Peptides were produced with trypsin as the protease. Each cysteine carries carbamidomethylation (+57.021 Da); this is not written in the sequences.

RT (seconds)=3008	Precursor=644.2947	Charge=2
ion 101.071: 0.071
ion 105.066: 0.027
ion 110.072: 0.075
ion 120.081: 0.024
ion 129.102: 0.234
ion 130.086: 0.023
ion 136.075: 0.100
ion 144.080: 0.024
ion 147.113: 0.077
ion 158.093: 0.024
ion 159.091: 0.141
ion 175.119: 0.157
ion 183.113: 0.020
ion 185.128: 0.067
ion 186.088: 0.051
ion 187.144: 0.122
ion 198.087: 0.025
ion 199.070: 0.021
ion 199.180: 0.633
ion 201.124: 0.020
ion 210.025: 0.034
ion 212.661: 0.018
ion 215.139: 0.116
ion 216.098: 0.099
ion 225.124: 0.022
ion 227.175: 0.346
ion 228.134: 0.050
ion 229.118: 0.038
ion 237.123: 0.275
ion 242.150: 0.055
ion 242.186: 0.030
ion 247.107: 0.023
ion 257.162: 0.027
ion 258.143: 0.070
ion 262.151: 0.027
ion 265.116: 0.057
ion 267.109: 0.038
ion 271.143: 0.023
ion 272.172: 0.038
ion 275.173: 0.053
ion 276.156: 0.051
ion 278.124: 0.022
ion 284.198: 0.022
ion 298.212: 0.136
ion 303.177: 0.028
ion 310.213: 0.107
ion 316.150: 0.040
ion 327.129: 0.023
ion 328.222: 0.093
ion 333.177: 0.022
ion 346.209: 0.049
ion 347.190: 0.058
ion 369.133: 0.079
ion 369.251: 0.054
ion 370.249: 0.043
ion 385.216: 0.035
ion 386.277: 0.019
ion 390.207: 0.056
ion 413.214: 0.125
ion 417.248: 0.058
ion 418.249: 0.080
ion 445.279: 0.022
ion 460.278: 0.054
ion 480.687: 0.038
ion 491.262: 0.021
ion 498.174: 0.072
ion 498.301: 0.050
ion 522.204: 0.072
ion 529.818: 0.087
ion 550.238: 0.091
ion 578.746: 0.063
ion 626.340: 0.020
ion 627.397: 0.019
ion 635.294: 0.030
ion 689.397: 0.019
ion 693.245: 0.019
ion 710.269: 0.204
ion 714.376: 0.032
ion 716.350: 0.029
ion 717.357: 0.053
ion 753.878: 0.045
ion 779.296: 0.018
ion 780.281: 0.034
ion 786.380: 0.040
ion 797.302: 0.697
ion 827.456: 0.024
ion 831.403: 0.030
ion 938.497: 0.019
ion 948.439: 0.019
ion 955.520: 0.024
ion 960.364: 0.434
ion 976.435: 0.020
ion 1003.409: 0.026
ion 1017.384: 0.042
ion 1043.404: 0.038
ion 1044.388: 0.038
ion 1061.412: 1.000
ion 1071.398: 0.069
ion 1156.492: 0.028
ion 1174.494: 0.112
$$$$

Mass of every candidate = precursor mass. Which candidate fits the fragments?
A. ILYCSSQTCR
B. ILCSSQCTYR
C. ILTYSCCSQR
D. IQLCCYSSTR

It is C, ILTYSCCSQR. Series b and y, matched ions: 4 for A, 4 for B, 12 for C and 3 for D.

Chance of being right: 99%
Matched peaks:
y1 175.119
y2 303.177
y3 390.207
y4 550.238
y5 710.269
y6 797.302
y7 960.364
y7++ 480.687
y8 1061.412
y9 1174.494
b2 227.175
b3 328.222
y1-NH3 158.093
y5-NH3 693.245
y6-H2O 779.296
y6-NH3 780.281
y8-H2O 1043.404
y8-NH3 1044.388
y8-H2O++ 522.204
y9-H2O 1156.492
y9-H2O++ 578.746
b3-H2O 310.213
a2 199.180
precursor-H2O++ 635.294
int(LT-CO) 187.144
int(SQ-H2O) 198.087
int(LT) 215.139
int(SQ) 216.098
int(TY-CO) 237.123
int(TY-H2O) 247.107
int(TY) 265.116
Q immonium 101.071
Y immonium 136.075